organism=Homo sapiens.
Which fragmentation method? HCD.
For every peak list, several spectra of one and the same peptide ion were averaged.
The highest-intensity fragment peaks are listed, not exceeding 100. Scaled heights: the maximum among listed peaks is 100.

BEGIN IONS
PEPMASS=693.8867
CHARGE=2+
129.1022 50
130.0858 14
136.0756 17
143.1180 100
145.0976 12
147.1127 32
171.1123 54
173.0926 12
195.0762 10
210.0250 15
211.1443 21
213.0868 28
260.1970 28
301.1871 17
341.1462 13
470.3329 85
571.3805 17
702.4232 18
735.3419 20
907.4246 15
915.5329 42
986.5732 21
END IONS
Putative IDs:
1) GIETAGGVMTPLIK: secure, 99%
Modified residues: none; Calculated mass: 1385.7588 Da; Explained intensity: 79%; Protein: Heat shock-related 70 kDa protein 2 (HSPA2, P54652); Location: 405-418; Protein's organism: Homo sapiens; Residues the ladder does not order: G1-I2, E3-T4, G6-V8, P11-L12
What each peak is:
129.1022	y1-H2O
130.0858	y1-NH3
143.1180	a2
145.0976	TA-CO internal
147.1127	y1
171.1123	b2
173.0926	TA internal
211.1443	PL internal
260.1970	y2
470.3329	y4
571.3805	y5
702.4232	y6
915.5329	y9
986.5732	y10